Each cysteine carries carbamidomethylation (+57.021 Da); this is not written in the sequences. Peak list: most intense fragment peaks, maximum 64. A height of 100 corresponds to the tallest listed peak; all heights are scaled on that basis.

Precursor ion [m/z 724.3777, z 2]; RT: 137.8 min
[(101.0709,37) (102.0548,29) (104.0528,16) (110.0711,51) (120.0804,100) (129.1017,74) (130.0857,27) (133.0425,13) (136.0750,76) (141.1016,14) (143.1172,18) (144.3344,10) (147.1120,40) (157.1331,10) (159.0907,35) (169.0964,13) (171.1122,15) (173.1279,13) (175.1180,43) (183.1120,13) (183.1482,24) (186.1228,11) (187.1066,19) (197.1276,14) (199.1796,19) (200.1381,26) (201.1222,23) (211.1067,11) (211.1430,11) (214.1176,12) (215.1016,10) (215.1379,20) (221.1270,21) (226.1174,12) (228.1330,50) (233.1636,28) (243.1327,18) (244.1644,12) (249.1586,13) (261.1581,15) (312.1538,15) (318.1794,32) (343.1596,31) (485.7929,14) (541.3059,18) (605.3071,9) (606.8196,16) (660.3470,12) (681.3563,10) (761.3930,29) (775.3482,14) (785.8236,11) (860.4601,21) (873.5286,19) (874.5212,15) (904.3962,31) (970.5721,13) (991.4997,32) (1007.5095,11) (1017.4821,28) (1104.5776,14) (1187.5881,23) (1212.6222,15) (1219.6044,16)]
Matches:
1. NLDIMVTMSPLGR via the M+1 peak (high, 90%)
Chemical formula: C61H107N17O19S2 | Backbone bonds with an ion: 7 of 12
Annotated peaks: y1 at 175.1180; y6 at 660.3470; y7 at 761.3930; y8 at 860.4601; y9 at 991.4997; y10 at 1104.5776; y11 at 1219.6044; b2 at 228.1330; b3 at 343.1596; b2-17 at 211.1067; a2 at 200.1381; imm. M at 104.0528
Looks chimeric with: IFGLLEEVENER (2+), giving b2 at 261.1581; b3 at 318.1794; y6 at 775.3482; y7 at 904.3962; y8 at 1017.4821; y10 at 1187.5881

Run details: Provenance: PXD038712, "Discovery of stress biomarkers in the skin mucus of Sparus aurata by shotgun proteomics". The sample was sourced from Sparus aurata. Conditions of this sample: material: skin mucus; treatment: repeated net-handling. The enzyme used for digestion was trypsin. Spectrometer: Q Exactive.